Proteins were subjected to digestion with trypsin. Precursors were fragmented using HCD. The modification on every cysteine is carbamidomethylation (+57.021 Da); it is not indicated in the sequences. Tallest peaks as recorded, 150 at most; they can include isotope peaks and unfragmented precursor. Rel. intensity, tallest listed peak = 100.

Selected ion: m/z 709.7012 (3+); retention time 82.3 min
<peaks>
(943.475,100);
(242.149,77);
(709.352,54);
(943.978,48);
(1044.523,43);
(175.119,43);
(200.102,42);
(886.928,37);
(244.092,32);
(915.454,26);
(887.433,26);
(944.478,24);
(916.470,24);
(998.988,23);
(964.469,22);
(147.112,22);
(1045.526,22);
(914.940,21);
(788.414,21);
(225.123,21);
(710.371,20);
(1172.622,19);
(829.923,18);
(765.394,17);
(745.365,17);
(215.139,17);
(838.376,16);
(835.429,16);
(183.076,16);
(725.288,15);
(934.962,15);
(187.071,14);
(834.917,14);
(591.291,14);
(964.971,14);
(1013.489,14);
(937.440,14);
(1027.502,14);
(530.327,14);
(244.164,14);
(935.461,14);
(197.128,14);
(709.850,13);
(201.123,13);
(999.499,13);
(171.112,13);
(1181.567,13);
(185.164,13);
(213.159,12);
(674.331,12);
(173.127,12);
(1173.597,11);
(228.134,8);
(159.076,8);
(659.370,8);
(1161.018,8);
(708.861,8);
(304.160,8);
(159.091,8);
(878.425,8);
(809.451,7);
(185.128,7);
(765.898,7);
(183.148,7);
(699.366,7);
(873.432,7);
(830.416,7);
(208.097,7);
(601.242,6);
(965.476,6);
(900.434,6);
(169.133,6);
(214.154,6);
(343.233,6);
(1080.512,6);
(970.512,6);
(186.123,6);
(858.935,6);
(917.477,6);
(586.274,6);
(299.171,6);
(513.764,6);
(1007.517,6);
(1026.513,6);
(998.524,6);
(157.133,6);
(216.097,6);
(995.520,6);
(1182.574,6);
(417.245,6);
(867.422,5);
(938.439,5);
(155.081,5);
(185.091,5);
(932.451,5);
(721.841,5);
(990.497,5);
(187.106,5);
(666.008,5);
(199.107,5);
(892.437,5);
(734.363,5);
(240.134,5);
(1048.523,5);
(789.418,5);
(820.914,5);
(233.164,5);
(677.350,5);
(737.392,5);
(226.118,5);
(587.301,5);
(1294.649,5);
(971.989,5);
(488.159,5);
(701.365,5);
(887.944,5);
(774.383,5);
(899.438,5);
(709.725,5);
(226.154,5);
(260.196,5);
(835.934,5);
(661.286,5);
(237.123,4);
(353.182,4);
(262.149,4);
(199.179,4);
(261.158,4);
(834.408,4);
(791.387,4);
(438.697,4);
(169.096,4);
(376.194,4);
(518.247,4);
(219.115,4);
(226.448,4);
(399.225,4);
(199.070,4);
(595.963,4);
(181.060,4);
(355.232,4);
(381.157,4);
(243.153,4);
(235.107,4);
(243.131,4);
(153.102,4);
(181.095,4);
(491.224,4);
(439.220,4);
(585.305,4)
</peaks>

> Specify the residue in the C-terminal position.
R, that is, arginine.

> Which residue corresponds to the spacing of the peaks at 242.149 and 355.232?
Here the gap is 113.083, a match for leucine or isoleucine (L/I) with its residue mass of 113.084.

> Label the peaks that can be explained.
175.119 [y1]; 214.154 [a2]; 215.139 [int(EL-28)]; 216.097 [int(NE-28)]; 225.123 [b2-17]; 228.134 [int(LN)]; 242.149 [b2]; 243.131 [int(EL)]; 243.153 [b2 13C]; 244.092 [int(NE)]; 304.160 [y2]; 355.232 [b3]; 417.245 [y3]; 488.159 [int(NEDE)]; 513.764 [y8-18^2]; 530.327 [y4]; 659.370 [y5]; 699.366 [y11-17^2]; 765.394 [y12^2]; 765.898 [y12^2 13C]; 788.414 [y6]; 789.418 [y6 13C]; 820.914 [y13-18^2]; 878.425 [y14-17^2]; 886.928 [y14^2]; 887.433 [y14^2 13C]; 899.438 [y7-17]; 916.470 [y7]; 917.477 [y7 13C]; 934.962 [y15-17^2]; 935.461 [y15-17^2 13C]; 943.475 [y15^2]; 943.978 [y15^2 13C]; 944.478 [y15^2 13C2]; 998.988 [y16-17^2]; 1026.513 [y8-18]; 1027.502 [y8-17]; 1044.523 [y8]; 1045.526 [y8 13C]; 1172.622 [y9]

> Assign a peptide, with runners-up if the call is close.
LQLNEDELKQQEELIER
Estimated confidence: almost certain
Close rivals: -

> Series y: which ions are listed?
y1, y2, y3, y4, y5, y6, y7, y8, y9, y12, y14 and y15.